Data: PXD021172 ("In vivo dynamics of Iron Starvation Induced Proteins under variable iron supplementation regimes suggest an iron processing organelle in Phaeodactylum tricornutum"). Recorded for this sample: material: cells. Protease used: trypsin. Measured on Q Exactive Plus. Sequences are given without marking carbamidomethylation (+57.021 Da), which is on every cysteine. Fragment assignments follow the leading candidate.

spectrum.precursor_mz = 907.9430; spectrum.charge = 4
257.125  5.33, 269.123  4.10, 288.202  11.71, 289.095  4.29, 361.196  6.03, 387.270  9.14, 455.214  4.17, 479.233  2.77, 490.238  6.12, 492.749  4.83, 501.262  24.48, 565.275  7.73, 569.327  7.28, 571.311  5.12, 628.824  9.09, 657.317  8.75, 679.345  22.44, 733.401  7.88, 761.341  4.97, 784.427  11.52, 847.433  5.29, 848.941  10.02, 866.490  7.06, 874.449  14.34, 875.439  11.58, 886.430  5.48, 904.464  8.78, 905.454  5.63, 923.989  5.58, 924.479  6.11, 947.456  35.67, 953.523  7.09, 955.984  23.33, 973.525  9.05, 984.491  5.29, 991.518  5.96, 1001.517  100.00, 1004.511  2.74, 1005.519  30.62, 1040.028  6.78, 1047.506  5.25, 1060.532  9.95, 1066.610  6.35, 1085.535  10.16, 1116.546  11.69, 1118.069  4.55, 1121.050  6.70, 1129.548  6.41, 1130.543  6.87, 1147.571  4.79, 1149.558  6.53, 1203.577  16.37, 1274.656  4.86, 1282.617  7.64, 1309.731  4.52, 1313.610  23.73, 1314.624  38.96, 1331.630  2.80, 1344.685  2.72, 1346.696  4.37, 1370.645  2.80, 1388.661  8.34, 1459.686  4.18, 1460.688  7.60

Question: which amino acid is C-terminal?
R, that is, arginine.

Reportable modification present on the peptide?
Yes. Modification entry: oxidation on M3.

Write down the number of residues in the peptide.
It has 33 residues.

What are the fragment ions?
y2 = 288.202, y3 = 387.270, y6 = 733.401, y7 = 847.433, y8 = 904.464, y9 = 1001.517, y9++ = 501.262, y10 = 1116.546, y11 = 1203.577, y12 = 1331.630, y13 = 1388.661, y14 = 1459.686, b10++ = 571.311, b11++ = 628.824, b12++ = 679.345, b15++ = 848.941, b17++ = 955.984, b18++ = 1005.519, b19++ = 1085.535, b20++ = 1121.050, b21++ = 1149.558, b24++ = 1314.624, y9-NH3 = 984.491, y9-NH3++ = 492.749, y12-H2O = 1313.610, y12-H2O++ = 657.317, y13-H2O = 1370.645, b5-H2O = 569.327, b17-NH3++ = 947.456, int AGQ = 257.125, int PGN = 269.123, int CAG = 289.095, int PLED = 455.214

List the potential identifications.
RLM[Oxidation]GISVRPDDTPLEDVVCAGQSDPGNSCVVIR
ID confidence: 95%
Alternatives: RLMGISVRP[Oxidation]DDTPLEDVVCAGQSDPGNSCVVIR (prob. 5%)
Positional isomers that this scan does not fully resolve.

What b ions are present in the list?
b10, b11, b12, b15, b17, b18, b19, b20, b21 and b24.

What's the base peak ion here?
The peak at m/z 1001.517 is y9: the last 9 residues (PGNSCVVIR), charge 1+.

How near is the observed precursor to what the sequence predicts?
theoretical_mz=907.9434; error=-0.4 ppm.